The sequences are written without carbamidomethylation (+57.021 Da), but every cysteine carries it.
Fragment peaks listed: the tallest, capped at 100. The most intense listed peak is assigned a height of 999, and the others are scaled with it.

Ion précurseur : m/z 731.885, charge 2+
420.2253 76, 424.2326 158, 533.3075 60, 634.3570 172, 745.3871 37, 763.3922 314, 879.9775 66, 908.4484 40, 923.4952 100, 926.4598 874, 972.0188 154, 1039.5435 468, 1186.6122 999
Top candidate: YIFLYETITGSR, 99%
Modifications: none
Molecular formula: C69H103N15O20
Calculated monoisotopic mass: 1461.7504 Da
Intensity explained: 86%
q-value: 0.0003
Measured neutral mass: 1461.755 Da
Order taken from the database: Y1-I2, T9-R12
Ions assigned:
y4	420.2253
y5	533.3075
y6	634.3570
y7-H2O	745.3871
y7	763.3922
y8-H2O	908.4484
y8	926.4598
y9	1039.5435
y10	1186.6122

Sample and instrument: Species: Arabidopsis thaliana. Enzymatic digestion was performed using trypsin. Note that the instrument was Q Exactive.